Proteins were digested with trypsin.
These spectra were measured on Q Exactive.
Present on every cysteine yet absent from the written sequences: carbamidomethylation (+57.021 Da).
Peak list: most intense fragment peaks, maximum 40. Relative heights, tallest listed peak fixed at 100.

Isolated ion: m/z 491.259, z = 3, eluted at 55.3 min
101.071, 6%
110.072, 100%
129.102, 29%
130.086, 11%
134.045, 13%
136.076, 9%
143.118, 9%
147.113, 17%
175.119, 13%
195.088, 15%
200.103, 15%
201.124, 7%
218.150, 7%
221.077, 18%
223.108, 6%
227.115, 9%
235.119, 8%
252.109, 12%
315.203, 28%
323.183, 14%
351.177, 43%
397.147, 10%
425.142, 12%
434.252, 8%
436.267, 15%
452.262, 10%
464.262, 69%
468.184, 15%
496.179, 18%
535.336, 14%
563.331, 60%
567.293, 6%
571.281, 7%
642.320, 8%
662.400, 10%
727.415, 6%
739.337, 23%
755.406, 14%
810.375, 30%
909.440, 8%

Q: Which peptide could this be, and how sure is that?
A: HGGVLVVAGDDHPAK (99%)

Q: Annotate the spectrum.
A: immonium H at 110.072; y1-H2O at 129.102; y1-NH3 at 130.086; y1 at 147.113; b2 at 195.088; y2-NH3 at 201.124; y2 at 218.150; int. HP at 235.119; b3 at 252.109; y3 at 315.203; a4 at 323.183; b4 at 351.177; int. GDDH at 425.142; y4-H2O at 434.252; a5 at 436.267; y4 at 452.262; b5 at 464.262; a6 at 535.336; b6 at 563.331; y5 at 567.293; b7 at 662.400; y7 at 739.337; y8 at 810.375; y9 at 909.440

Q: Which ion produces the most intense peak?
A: At m/z 110.072: immonium H, corresponding to the immonium ion of histidine.

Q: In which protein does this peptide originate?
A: 2-oxoacid:ferredoxin/flavodoxin oxidoreductase, gamma subunit (L490_4275, A0ABR4RJK6), residues 147 to 161.

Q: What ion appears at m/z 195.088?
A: The peak at m/z 195.088 is the ion b2, which here means the first 2 residues (HG), charge 1+.

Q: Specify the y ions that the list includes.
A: y1, y2, y3, y4, y5, y7, y8 and y9.